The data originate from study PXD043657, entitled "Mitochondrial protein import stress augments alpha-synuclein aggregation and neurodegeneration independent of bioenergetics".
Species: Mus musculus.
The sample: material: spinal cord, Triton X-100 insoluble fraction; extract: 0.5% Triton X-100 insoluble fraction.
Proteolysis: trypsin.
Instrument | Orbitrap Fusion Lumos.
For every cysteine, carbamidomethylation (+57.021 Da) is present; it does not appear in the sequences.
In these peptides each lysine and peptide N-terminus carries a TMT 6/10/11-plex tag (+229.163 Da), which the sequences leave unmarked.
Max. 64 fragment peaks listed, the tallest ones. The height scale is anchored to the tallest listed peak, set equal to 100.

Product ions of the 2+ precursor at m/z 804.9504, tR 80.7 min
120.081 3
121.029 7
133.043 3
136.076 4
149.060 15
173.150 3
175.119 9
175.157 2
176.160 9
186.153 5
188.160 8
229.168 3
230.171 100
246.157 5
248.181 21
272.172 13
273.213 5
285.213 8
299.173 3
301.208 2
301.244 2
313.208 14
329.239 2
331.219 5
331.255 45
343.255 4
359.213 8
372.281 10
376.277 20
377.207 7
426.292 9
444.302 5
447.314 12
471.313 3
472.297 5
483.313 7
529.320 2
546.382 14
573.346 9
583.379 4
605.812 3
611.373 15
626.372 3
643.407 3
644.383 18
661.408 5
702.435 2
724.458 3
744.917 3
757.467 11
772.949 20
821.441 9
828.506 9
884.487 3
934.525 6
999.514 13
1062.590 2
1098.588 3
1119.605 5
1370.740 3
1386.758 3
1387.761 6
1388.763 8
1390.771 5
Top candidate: M[+15.9949]IGQICDVAK
How sure: high
PTMs: oxidation on M1
Molecular formula: C63[13C]8H123N15[15N]2O20S2
Calculated monoisotopic mass: 1607.8781 Da
Mass error: +5.1 ppm
Intensity explained: 48%
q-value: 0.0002
Protein: Tuberin (Tsc2, Q61037)
Position in protein: 60-69
Peak annotations: 133.043 = C(cam) immonium | 230.171 = tag ion | 376.277 = y1 | 377.207 = b1 | 426.292 = b2-CH4SO | 447.314 = y2 | 483.313 = b3-CH4SO | 546.382 = y3 | 611.373 = b4-CH4SO | 644.383 = y4-NH3 | 661.408 = y4 | 724.458 = b5-CH4SO | 772.949 = precursor-CH4SO 2+ | 821.441 = y5 | 884.487 = b6-CH4SO | 934.525 = y6 | 999.514 = b7-CH4SO | 1062.590 = y7 | 1098.588 = b8-CH4SO | 1119.605 = y8